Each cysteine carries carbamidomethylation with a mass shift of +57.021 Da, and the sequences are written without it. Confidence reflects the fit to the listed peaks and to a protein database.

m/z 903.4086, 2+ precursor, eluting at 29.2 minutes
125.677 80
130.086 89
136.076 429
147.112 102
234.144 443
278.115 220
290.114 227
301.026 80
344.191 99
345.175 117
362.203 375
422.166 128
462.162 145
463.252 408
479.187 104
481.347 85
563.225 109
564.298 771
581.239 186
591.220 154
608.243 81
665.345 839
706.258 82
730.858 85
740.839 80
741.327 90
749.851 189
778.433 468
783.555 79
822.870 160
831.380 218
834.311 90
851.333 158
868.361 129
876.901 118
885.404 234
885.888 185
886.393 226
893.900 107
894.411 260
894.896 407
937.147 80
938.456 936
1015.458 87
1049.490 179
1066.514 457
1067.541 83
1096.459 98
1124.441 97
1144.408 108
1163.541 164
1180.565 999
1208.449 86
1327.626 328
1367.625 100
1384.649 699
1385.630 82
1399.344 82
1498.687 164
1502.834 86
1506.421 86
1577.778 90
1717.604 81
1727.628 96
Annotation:
m/z 147.112: y(1)+ +K
m/z 234.144: y(2)+ +S
m/z 362.203: y(3)+ +Q
m/z 463.252: y(4)+ +T
m/z 564.298: y(5)+ +T
m/z 665.345: y(6)+ +T
m/z 778.433: y(7)+ +L
m/z 938.456: y(8)+ +C
m/z 1066.514: y(9)+ +Q
m/z 1180.565: y(10)+ +N
m/z 1327.626: y(11)+ +F
m/z 1384.649: y(12)+ +G
m/z 1498.687: y(13)+ +N
m/z 749.851: y(13)++
m/z 831.380: y(14)++ +Y
m/z 422.166: b(4)+
m/z 479.187: b(5)+ +G
m/z 868.361: b(8)+ +FNQ
m/z 130.086: y(1)-NH3+
m/z 344.191: y(3)-H2O+
m/z 345.175: y(3)-NH3+
m/z 1049.490: y(9)-NH3+
m/z 1163.541: y(10)-NH3+
m/z 1367.625: y(12)-NH3+
m/z 740.839: y(13)-H2O++
m/z 822.870: y(14)-NH3++
m/z 290.114: b(3)-H2O+
m/z 462.162: b(5)-NH3+
m/z 608.243: b(6)-H2O+
m/z 851.333: b(8)-NH3+
m/z 1124.441: b(10)-NH3+
m/z 894.411: precursor-H2O++
m/z 894.896: precursor-NH3++
m/z 278.115: internal YN
m/z 136.076: imm. Y
Peptide candidates:
1. GSYNGFNQCLTTTQSK | 99%
Modified residues: only the fixed ones
Formula: C75H116N22O28S
Monoisotopic mass: 1804.8050 Da
Intensity explained: 77%
Precursor neutral mass: 1804.803 Da
Order not fixed by the main ion series: G1-S2

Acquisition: Recorded for this sample: run type: standard. Fragmentation type: HCD. No biological sample was used; the peptides were synthesised.